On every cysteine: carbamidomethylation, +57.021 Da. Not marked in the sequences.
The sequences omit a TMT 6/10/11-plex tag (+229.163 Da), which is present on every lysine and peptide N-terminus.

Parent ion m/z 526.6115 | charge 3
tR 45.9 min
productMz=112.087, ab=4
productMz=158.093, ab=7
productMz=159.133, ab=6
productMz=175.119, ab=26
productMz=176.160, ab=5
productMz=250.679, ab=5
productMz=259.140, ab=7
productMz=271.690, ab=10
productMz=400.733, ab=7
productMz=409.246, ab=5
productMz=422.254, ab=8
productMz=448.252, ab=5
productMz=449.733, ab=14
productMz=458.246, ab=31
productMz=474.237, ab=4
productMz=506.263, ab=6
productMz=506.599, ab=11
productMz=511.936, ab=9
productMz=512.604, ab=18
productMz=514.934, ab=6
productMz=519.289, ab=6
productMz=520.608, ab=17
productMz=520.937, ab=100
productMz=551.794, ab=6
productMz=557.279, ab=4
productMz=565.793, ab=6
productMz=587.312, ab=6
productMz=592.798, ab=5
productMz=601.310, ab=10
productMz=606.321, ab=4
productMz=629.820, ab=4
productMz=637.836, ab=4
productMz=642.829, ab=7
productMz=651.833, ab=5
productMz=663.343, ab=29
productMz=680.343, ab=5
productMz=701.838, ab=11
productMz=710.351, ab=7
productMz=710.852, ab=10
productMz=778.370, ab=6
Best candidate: RREEDGSAATTR
Confidence in the match: 99%
Modifications: only the fixed ones | Chemical formula: C59[13C]4H109N22[15N]O24 | Calculated mass: 1576.8120 Da | Mass error: +0.4 ppm | Intensity explained: 70% | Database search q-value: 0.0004 | Measured neutral mass: 1576.813 Da | Residues whose order the peaks leave open: R1-R2
Annotated peaks:
mz,ion
112.09,Imm-R-17
158.09,y1-17
175.12,y1
259.14,y2-17
271.69,b2^2+
400.73,b4^2+
448.25,y4
449.73,b5-17^2+
458.25,b5^2+
519.29,y5
520.61,precursor-18^3+
520.94,precursor-17^3+
557.28,b8-17^2+
565.79,b8^2+
592.80,b9-17^2+
601.31,b9^2+
606.32,y6
642.83,b10-18^2+
651.83,b10^2+
663.34,y7
778.37,y8

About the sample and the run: This sample is of Synechococcus elongatus PCC 7942 = FACHB-805 origin. Recorded for this sample: strain: PCC 7942; time: dawn; extract: soluble supernatant fraction. Protease for the digest: trypsin. Measured on Orbitrap Fusion Lumos (HCD).